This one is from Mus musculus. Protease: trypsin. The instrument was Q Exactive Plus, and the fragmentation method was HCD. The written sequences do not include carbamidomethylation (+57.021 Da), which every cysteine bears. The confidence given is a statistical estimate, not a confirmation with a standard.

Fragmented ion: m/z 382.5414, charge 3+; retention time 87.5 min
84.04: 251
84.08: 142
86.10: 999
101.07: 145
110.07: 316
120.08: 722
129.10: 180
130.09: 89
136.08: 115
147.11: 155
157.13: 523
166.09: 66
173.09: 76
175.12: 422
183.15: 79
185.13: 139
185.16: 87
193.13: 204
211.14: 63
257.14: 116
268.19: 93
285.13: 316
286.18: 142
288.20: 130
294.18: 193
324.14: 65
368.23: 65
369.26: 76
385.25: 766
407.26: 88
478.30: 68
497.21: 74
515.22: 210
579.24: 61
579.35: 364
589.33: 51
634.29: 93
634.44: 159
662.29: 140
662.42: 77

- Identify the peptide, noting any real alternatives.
  HFTEFVPLR
Conf.: 99%

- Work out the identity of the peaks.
  y1 = 175.12 | y2 = 288.20 | y3 = 385.25 | y3(2+) = 193.13 | b2 = 285.13 | b4 = 515.22 | b5 = 662.29 | y3-17 = 368.23 | b4-18 = 497.21 | a2 = 257.14 | a5 = 634.29 | internal-PL-28 = 183.15 | internal-PL = 211.14 | imm E-18 = 84.04 | imm L/I = 86.10 | imm H = 110.07 | imm F = 120.08

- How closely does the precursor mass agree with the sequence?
  Theory gives m/z 382.5416; the error is then -0.5 ppm.

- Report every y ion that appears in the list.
  y1, y2 and y3.

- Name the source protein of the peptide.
  V-type proton ATPase catalytic subunit A (Atp6v1a, P50516), residues 468 to 476.